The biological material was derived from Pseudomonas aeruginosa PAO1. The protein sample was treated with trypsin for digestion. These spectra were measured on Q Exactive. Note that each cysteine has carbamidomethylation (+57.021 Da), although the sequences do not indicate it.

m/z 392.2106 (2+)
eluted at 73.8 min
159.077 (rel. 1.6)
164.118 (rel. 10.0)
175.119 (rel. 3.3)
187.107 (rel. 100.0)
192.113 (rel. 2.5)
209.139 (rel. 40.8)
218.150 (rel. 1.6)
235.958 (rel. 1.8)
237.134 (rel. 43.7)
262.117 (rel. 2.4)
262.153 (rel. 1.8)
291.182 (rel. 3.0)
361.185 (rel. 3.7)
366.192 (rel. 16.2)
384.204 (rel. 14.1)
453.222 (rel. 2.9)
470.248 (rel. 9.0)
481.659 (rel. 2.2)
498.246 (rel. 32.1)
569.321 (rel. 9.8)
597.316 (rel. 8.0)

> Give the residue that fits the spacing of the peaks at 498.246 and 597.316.
The gap is 99.070, which matches valine (V), residue mass 99.068.

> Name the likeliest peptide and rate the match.
HVFNVPA, 98%

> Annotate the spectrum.
187.107 is y2; 237.134 is b2; 209.139 is a2; 498.246 is b4; 366.192 is b3-H2O; 384.204 is b3; 569.321 is a5; 470.248 is a4; 597.316 is b5; 361.185 is internal VFN; 262.117 is internal FN

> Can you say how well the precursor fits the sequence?
Calc. m/z 392.2110, error -1.1 ppm.